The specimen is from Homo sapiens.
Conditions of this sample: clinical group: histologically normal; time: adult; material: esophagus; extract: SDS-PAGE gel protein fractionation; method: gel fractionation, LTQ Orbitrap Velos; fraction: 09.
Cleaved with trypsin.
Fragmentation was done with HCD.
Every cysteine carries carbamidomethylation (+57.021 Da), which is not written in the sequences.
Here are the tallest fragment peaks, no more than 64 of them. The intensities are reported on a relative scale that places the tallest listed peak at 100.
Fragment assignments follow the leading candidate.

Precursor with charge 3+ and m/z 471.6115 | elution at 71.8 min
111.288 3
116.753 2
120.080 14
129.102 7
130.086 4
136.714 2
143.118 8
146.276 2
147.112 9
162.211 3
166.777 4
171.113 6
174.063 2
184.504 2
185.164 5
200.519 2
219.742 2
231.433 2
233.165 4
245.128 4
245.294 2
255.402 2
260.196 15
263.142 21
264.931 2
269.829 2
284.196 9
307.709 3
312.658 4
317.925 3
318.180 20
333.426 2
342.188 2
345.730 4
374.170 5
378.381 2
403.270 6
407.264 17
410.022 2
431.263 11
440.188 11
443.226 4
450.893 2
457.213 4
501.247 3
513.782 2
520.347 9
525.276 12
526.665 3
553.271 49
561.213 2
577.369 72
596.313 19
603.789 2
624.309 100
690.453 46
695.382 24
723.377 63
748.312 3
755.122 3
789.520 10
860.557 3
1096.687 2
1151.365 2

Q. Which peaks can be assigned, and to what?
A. {"y(1) +K": 147.112, "y(2) +L": 260.196, "y(3) +F": 407.264, "y(4) +I": 520.347, "y(5) +G": 577.369, "y(6) +I": 690.453, "y(6) 2+": 345.730, "y(7) +V": 789.520, "y(8) +A": 860.557, "b(4)": 440.188, "b(5) +I": 553.271, "b(6) +A": 624.309, "b(6) 2+": 312.658, "b(7) +V": 723.377, "y(1)-H2O": 129.102, "y(1)-NH3": 130.086, "a(5)": 525.276, "a(6)": 596.313, "a(7)": 695.382, "int(GI-CO)": 143.118, "int(GI)": 171.113, "int(IAV)": 284.196, "int(GIF)": 318.180, "int(IGIF)": 431.263, "F immonium": 120.080}

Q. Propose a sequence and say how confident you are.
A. (-17.03)-QRDGIAVIGIFLK
Assignment confidence: secure, 99%

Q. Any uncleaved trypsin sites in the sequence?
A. 1; cleavage was missed after R2.